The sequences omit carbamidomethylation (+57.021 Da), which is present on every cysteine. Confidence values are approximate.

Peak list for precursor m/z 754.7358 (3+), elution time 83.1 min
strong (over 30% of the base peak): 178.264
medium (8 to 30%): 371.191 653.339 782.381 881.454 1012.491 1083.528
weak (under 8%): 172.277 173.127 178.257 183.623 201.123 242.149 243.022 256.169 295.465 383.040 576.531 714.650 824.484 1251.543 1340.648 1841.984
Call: LQEIQLVGGQLAMVEPYAFR 0.90
Elemental formula: C103H164N26O29S
Theoretical neutral mass: 2261.1878 Da
Precursor error: -1.0 ppm
Explained intensity: 34%
Backbone bonds with an ion: 8 of 19
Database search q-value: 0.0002
Protein: Leucine rich repeat and Ig domain containing 1 (LINGO1, A0A096NMU9)
Order not fixed by the main ion series: L1-Q2, I4-V7, G8-L11, P16-R20
Interpreted peaks: [(653.339, "y5"), (782.381, "y6"), (881.454, "y7"), (1012.491, "y8"), (1083.528, "y9"), (242.149, "b2"), (371.191, "b3"), (824.484, "b7")]

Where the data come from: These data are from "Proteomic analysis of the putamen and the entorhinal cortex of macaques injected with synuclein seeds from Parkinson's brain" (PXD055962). Sample details: organism: Papio (baboon). The proteins underwent trypsin digestion. Spectra were acquired by HCD fragmentation; the instrument was Orbitrap Fusion Lumos.